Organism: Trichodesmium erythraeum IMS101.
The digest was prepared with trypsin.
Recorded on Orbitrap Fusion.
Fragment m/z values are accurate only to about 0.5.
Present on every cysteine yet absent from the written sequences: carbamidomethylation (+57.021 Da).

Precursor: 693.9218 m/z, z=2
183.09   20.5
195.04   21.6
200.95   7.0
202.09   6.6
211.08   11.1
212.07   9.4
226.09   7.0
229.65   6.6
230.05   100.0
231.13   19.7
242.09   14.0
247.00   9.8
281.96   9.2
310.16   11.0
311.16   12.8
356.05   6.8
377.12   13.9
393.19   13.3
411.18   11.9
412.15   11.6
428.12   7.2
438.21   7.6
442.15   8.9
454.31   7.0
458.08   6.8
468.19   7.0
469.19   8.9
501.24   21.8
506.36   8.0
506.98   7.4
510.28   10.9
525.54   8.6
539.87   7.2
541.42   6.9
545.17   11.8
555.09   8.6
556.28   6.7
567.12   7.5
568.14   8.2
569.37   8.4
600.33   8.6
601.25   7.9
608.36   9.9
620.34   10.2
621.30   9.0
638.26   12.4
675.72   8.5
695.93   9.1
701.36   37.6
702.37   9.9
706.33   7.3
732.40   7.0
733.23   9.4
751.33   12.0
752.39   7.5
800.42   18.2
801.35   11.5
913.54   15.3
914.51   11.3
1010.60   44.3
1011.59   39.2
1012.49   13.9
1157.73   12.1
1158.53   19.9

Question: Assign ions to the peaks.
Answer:
230.05: b2
1010.60: y10
701.36: y7
501.24: y5
800.42: y8
913.54: y9
242.09: y2-H2O
377.12: b3
1157.73: y11
801.35: y8 M+1
914.51: y9 M+1
702.37: y7 M+1
600.33: y6

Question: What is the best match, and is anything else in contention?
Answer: TQFPLVTVGALIK
Probability: 99%
Other candidates: none in contention

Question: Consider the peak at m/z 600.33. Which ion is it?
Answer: m/z 600.33: y6, the last 6 residues (VGALIK), charge 1+.